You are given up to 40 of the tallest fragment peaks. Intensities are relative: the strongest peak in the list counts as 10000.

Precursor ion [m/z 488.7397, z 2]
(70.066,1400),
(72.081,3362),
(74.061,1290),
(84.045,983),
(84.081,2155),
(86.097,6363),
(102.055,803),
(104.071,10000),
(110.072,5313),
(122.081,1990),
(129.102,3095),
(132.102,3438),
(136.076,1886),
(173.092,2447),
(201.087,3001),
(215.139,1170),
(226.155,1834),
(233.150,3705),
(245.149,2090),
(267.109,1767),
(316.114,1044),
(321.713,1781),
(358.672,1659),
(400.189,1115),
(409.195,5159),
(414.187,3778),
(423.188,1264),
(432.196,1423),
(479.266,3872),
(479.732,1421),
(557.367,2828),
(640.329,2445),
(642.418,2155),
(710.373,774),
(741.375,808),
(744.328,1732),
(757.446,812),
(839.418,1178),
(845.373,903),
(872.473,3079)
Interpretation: HEKEGYTI (confidence 98%)
Calculated monoisotopic mass: 975.4662 Da | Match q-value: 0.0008 | Protein: Clustered mitochondria protein homolog (CLUH, O75153) | Residues: 1168-1175 | Organism: Homo sapiens | Neutral mass: 975.465 Da | Residues whose order the peaks leave open: K3-Y6
Peak identities:
(70.066,1400) "none",
(72.081,3362) "none",
(74.061,1290) "immonium T",
(84.045,983) "immonium E-H2O",
(84.081,2155) "immonium K-NH3",
(86.097,6363) "immonium L/I",
(102.055,803) "immonium E",
(104.071,10000) "none",
(110.072,5313) "immonium H",
(122.081,1990) "none",
(129.102,3095) "none",
(132.102,3438) "y1",
(136.076,1886) "immonium Y",
(173.092,2447) "none",
(201.087,3001) "none",
(215.139,1170) "y2-H2O",
(226.155,1834) "none",
(233.150,3705) "y2",
(245.149,2090) "none",
(267.109,1767) "b2",
(316.114,1044) "none",
(321.713,1781) "none",
(358.672,1659) "none",
(400.189,1115) "none",
(409.195,5159) "none",
(414.187,3778) "b7-H2O++",
(423.188,1264) "b7++",
(432.196,1423) "none",
(479.266,3872) "none",
(479.732,1421) "precursor-H2O++",
(557.367,2828) "none",
(640.329,2445) "none",
(642.418,2155) "none",
(710.373,774) "y6",
(741.375,808) "none",
(744.328,1732) "b6",
(757.446,812) "none",
(839.418,1178) "y7",
(845.373,903) "b7",
(872.473,3079) "none"

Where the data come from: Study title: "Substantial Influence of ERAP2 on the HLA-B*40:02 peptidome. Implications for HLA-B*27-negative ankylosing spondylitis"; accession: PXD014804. The sample under study is from Homo sapiens. Conditions of this sample: strain: HMy2.C1R transfected with HLA-B*40:02; material: B lymphoblastoid cells; extract: HLA class I-bound peptides (W6/32 immunoaffinity, acid elution). The spectra come from peptides that were not subjected to protease digestion. Instrument used: Q Exactive. Fragmentation used: HCD.